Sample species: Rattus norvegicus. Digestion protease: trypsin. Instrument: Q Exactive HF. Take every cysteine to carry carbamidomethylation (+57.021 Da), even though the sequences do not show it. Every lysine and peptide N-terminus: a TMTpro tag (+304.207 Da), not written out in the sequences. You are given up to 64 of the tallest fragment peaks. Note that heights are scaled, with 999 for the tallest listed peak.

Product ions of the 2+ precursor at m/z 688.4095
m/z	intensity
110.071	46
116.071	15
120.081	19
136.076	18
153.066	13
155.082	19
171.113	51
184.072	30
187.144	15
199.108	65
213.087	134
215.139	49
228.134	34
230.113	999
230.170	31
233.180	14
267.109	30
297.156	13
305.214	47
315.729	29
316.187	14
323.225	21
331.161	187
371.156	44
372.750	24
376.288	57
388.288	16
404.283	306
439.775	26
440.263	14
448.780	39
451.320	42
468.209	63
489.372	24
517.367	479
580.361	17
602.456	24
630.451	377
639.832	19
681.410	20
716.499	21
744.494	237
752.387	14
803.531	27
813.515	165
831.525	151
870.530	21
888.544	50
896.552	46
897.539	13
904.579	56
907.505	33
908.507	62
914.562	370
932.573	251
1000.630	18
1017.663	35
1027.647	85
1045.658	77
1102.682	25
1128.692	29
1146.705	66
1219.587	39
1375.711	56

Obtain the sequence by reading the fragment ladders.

At charge 2+, a precursor m/z of 688.4095 gives a neutral mass of 1374.804 Da.

b-ion ladder, read starting at the N-terminus, from a single proton (1.007):
b1 404.283: +403.276 = V with the terminal +304.21
b2 517.367: +113.084 = L/I
b3 630.451: +113.084 = L/I
b4 744.494: +114.043 = N
b5 831.525: +87.031 = S
b6 932.573: +101.048 = T
b7 1045.658: +113.085 = L/I
b8 1146.705: +101.047 = T
From the end of the b ladder to the whole peptide (MH+, less water): 211.10 = perhaps N + P (order unknown)

The steps fix VLLNSTLT<211.10>, where a mass stands for residues that they leave open. Read L as L or I.

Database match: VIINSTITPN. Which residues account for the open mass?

PN accounts for the 211.10 gap (calc. 211.096).
Total: 1374.804 Da calculated, 1374.804 Da from the precursor.

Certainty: secure
Annotation: internal TP-CO 171.11 | internal TI-CO 187.14 | internal TP 199.11 | y2-NH3 213.09 | internal TI 215.14 | internal IN 228.13 | y2 230.11 | intact tag 305.21 | internal TIT 316.19 | y3 331.16 | a1 376.29 | b1 404.28 | a2 489.37 | b2 517.37 | a3 602.46 | b3 630.45 | a4 716.50 | b4 744.49 | a5 803.53 | b5-H2O 813.52 | b5 831.53 | a6 904.58 | b6-H2O 914.56 | b6 932.57 | a7 1017.66 | b7-H2O 1027.65 | b7 1045.66 | b8-H2O 1128.69 | b8 1146.71